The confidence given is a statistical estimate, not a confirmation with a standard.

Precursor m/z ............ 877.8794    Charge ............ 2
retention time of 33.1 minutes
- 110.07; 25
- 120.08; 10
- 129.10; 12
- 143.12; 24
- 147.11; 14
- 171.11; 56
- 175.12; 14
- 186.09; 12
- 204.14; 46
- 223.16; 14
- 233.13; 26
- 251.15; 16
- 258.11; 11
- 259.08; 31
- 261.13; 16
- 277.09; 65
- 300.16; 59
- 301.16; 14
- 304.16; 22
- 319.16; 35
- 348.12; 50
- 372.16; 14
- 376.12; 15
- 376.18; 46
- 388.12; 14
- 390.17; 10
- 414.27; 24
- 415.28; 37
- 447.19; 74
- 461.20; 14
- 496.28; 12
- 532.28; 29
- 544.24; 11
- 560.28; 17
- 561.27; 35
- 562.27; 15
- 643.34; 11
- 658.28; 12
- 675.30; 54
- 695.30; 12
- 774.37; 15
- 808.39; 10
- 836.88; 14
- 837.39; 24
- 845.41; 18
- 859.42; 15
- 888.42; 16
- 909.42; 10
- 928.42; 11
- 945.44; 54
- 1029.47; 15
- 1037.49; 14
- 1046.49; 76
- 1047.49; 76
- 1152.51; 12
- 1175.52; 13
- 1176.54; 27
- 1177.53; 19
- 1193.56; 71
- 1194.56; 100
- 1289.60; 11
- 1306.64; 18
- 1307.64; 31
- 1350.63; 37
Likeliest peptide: QEM[Oxidation]PTDQTIEFDER
Confidence in the match: 90%
Chemical formula: C72H111N19O30S; Error: -1.3 ppm; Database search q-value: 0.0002; Species: Saccharomyces cerevisiae; Measured neutral mass: 1753.744 Da; Residues whose order the peaks leave open: Q1-E2, P4-T5, E10-D12
Fragment annotation:
- 110.07; 25 unknown
- 120.08; 10 immonium F
- 129.10; 12 unknown
- 143.12; 24 unknown
- 147.11; 14 unknown
- 171.11; 56 unknown
- 175.12; 14 y1
- 186.09; 12 unknown
- 204.14; 46 unknown
- 223.16; 14 unknown
- 233.13; 26 unknown
- 251.15; 16 unknown
- 258.11; 11 b2
- 259.08; 31 unknown
- 261.13; 16 unknown
- 277.09; 65 unknown
- 300.16; 59 unknown
- 301.16; 14 unknown
- 304.16; 22 y2
- 319.16; 35 unknown
- 348.12; 50 unknown
- 372.16; 14 unknown
- 376.12; 15 unknown
- 376.18; 46 unknown
- 388.12; 14 b3-NH3
- 390.17; 10 unknown
- 414.27; 24 unknown
- 415.28; 37 unknown
- 447.19; 74 unknown
- 461.20; 14 unknown
- 496.28; 12 unknown
- 532.28; 29 unknown
- 544.24; 11 unknown
- 560.28; 17 unknown
- 561.27; 35 unknown
- 562.27; 15 unknown
- 643.34; 11 unknown
- 658.28; 12 unknown
- 675.30; 54 unknown
- 695.30; 12 y5
- 774.37; 15 unknown
- 808.39; 10 y6
- 836.88; 14 unknown
- 837.39; 24 unknown
- 845.41; 18 unknown
- 859.42; 15 unknown
- 888.42; 16 unknown
- 909.42; 10 y7
- 928.42; 11 unknown
- 945.44; 54 unknown
- 1029.47; 15 unknown
- 1037.49; 14 y8
- 1046.49; 76 unknown
- 1047.49; 76 unknown
- 1152.51; 12 y9
- 1175.52; 13 unknown
- 1176.54; 27 unknown
- 1177.53; 19 unknown
- 1193.56; 71 unknown
- 1194.56; 100 unknown
- 1289.60; 11 unknown
- 1306.64; 18 unknown
- 1307.64; 31 unknown
- 1350.63; 37 y11

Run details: Sample origin: Saccharomyces cerevisiae. The study screens AMPylated (and phosphorylated) proteins in yeast mitochondria from wild-type cells and cells lacking the SelO-family AMPylase Fmp40. Percoll-purified mitochondria from both strains were analysed label-free, alongside Trx3-myc pull-downs from both backgrounds. A role for Atp16 serine 29 modification in ATP synthase coupling was then tested with point mutants. The sample: material: mitochondria; genotype: fmp40 deletion; method: Orbitrap Exploris 480, DDA positive mode. Digestion enzyme: trypsin. Method used for fragmentation: HCD.